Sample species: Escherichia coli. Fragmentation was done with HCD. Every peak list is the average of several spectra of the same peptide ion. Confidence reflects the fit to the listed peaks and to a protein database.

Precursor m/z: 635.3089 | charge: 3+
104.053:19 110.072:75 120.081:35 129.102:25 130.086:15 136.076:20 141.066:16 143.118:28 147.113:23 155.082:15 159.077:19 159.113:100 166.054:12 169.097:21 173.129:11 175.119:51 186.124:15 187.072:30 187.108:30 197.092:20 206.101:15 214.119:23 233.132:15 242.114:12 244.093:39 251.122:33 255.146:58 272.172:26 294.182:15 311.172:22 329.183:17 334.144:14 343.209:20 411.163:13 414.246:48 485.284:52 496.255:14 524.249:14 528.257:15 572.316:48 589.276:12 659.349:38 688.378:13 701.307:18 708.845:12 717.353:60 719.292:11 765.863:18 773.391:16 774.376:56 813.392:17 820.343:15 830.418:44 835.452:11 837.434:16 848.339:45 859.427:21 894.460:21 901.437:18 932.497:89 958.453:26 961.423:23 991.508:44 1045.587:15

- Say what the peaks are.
  y1 +R 175.119
y2 +P 272.172
y3 +A 343.209
y4 +A 414.246
y5 +A 485.284
y6 +S 572.316
y7 +S 659.349
y8 +N 773.391
y9 +G 830.418
y14++ 717.353
y15++ +N 774.376
y17++ +GI 859.427
b2 +AD 187.072
b3 +G 244.093
b8 848.339
b9 +L 961.423
y2-NH3 255.146
y9-NH3 813.392
y14-NH3++ 708.845
y15-NH3++ 765.863
a2 159.077
a8 820.343
internal-AP 169.097
internal-AAA 214.119
internal-AAAP 311.172

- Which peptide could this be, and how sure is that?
  #1 ADGINPEELLGNSSAAAPR and a sodium ion in place of a proton (+21.982 Da), position not fixed by the fragments - 99%

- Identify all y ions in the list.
  y1, y2, y3, y4, y5, y6, y7, y8, y9, y14, y15 and y17.

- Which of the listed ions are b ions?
  b2, b3, b8 and b9.